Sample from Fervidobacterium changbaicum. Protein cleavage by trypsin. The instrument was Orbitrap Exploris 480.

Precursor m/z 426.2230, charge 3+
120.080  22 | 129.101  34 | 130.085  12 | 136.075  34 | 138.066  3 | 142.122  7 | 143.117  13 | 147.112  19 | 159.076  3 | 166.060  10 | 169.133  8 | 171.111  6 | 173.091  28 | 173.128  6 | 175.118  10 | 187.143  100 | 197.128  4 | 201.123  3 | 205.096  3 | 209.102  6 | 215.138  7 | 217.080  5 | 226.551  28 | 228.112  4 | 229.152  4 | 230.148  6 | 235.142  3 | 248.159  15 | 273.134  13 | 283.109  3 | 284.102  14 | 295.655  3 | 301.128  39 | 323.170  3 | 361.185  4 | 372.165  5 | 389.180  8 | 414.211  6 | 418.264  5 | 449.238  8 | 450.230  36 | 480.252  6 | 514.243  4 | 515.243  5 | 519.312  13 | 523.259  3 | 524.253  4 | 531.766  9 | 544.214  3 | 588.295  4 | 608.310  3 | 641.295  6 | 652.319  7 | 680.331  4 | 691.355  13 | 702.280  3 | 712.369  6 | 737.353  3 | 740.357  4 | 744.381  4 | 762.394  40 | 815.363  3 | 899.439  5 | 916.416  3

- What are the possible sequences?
  TIYHAGDTGLTK (firm)

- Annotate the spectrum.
  y1-H2O at 129.101; y1-NH3 at 130.085; imm Y at 136.075; int(GL-CO) at 143.117; y1 at 147.112; int(TG) at 159.076; int(GL) at 171.111; a2 at 187.143; b2-H2O at 197.128; y4-NH3++ at 201.123; int(HA) at 209.102; b2 at 215.138; int(DT) at 217.080; y2-H2O at 230.148; y2 at 248.159; int(YH-CO) at 273.134; int(YH) at 301.128; int(YHA) at 372.165; int(IYH) at 414.211; y4 at 418.264; y9++ at 450.230; y5 at 519.312; y10++ at 531.766; y7 at 691.355; y8-H2O at 744.381; y8 at 762.394; b9 at 916.416

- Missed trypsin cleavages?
  There are none.